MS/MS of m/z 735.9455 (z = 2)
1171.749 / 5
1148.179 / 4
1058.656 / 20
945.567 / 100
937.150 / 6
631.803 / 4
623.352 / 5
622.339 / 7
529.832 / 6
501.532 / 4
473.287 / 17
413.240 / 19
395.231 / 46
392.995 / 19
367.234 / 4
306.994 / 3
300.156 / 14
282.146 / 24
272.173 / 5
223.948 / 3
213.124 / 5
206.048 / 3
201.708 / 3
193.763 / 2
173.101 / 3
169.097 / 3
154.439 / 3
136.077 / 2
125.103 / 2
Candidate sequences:
1) [+42.0106]-AVSILPLLGHGVPR (0.90)
Mods: acetylation on the N-terminus
Molecular formula: C68H115N19O17
Calculated mass: 1469.8718 Da
Cleavages seen: 6 of 13
Protein: WW domain-binding protein 11 (WBP11, Q9Y2W2)
Residues: 179-192
Neutral mass: 1469.876 Da
Annotation: y2 = 272.173; y6 = 622.339; y9 = 945.567; y9++ = 473.287; y10 = 1058.656; y10++ = 529.832; y11 = 1171.749; b2 = 213.124; b3 = 300.156; b4 = 413.240; b3-H2O = 282.146; b4-H2O = 395.231

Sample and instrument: Source organism: Homo sapiens. Digestion enzyme: trypsin. Fragmentation used: HCD.